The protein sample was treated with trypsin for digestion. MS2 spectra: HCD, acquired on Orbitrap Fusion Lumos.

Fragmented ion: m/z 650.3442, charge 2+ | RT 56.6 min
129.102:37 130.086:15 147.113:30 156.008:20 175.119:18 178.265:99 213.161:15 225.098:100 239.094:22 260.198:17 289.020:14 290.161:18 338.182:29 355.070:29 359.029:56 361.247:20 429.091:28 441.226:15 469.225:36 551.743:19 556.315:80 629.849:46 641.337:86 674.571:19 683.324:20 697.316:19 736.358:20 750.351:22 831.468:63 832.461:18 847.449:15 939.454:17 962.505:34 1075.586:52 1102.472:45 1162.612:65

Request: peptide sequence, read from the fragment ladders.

The precursor ion at m/z 650.3442 carries charge 2+, so its neutral mass is 1298.674 Da.

From the C-terminus, the y series, with water plus one proton (19.018) as its origin:
y1 147.113: +128.095 = K
y2 260.198: +113.085 = L/I
y3 361.247: +101.049 = T
y 831.468: +470.221 = an unassigned stretch
y 962.505: +131.037 = M
y 1075.586: +113.081 = L/I
y 1162.612: +87.026 = S
End of the y ladder to MH+: 137.07 = H

With a proton (1.007) as the starting point, the b ladder from the N-terminus reads:
b2 225.098: +224.091 = a gap that could be H + S
b3 338.182: +113.084 = L/I
b4 469.225: +131.043 = M
b6 697.316: +228.091 = a gap that could be M + P, or N + N
b8 939.454: +242.138 = a gap that could be E + L/I, or K + N
Remainder from the last b ion to MH+ minus water: 342.22 = an unassigned stretch

Putting the steps together: HSLM<228.091><242.138>TLK. This is not a full sequence. Leu and Ile weigh the same, so both are written L.

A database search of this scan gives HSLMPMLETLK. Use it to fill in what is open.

228.091 Da is PM, whose residues add up to 228.093.
242.138 Da is LE, whose residues add up to 242.127.
The whole peptide comes to 1298.673 Da, against 1298.674 measured.

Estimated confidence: confident
Ion assignments: y1-H2O 129.102 | y1-NH3 130.086 | y1 147.113 | b2 225.098 | y2 260.198 | b3 338.182 | y3 361.247 | a4 441.226 | b4 469.225 | p-H2O++ 641.337 | b6 697.316 | y7 831.468 | b8 939.454 | y8 962.505 | y9 1075.586 | y10 1162.612